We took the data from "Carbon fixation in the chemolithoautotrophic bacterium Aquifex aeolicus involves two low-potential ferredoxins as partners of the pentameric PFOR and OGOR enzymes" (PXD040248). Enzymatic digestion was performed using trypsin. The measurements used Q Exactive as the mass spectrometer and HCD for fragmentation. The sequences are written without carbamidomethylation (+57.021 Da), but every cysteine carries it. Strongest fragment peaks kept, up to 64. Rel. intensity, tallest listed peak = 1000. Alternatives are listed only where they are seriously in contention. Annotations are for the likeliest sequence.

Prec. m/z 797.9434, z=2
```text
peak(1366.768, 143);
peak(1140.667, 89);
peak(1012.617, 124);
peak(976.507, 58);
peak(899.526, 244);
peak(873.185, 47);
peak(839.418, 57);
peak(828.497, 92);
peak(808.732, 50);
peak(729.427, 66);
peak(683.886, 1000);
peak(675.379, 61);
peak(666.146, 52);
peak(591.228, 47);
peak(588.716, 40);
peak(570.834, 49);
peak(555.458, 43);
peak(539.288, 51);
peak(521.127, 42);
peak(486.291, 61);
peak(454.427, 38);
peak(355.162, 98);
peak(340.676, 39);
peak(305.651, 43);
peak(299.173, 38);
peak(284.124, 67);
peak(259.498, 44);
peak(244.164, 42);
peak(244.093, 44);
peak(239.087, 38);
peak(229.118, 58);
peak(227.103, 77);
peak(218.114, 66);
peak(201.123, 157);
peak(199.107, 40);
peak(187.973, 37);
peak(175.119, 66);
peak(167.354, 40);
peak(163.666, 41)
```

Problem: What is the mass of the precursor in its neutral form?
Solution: First m/z − 1.00728, then × 2: 1593.872 Da.

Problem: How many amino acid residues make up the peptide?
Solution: It contains 15 residues.

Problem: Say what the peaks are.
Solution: y4 = 486.291, y6 = 729.427, y7 = 828.497, y8 = 899.526, y9 = 1012.617, y11 = 1140.667, y11++ = 570.834, y13 = 1366.768, y13++ = 683.886, b2 = 229.118, y13-NH3++ = 675.379, a2 = 201.123, int(PE-CO) = 199.107, int(PE) = 227.103, int(PEG) = 284.124, int(PEGA) = 355.162

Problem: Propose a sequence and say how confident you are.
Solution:
1. DIPEGALAVSRPELK [99%]